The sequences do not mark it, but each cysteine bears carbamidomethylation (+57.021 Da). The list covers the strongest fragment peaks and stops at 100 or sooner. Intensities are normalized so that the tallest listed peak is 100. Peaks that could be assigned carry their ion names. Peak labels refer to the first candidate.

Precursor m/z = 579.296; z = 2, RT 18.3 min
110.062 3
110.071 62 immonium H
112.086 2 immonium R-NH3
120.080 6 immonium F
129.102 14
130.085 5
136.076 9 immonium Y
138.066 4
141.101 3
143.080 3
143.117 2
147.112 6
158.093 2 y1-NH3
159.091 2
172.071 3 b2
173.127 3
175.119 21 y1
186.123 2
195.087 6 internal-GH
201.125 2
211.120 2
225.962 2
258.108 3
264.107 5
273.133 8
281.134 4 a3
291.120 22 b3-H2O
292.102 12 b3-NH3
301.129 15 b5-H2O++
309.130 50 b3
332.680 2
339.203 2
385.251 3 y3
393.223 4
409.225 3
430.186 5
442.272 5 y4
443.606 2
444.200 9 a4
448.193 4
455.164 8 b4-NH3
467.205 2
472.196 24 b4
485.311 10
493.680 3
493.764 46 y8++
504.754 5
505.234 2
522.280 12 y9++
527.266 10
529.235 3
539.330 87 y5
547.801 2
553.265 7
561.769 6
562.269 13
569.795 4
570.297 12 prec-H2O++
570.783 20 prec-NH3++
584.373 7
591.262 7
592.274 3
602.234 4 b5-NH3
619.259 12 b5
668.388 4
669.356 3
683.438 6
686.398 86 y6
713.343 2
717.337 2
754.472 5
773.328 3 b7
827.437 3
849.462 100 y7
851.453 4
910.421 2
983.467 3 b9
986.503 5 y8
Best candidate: NGHYFPGPIR
ID confidence: 99%
Molecular formula: C54H76N16O13
Cleavages seen: 8 of 9
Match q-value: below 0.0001
Neutral mass: 1156.577 Da
Residues whose order the peaks leave open: P8-I9

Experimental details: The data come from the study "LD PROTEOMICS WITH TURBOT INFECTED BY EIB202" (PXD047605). The sample was taken from Scophthalmus maximus. The sample: material: liver lipid droplets; time: 48 hours post-injection; treatment: PBS injection (control). The protein sample was treated with trypsin for digestion. These are HCD spectra acquired on Q Exactive HF.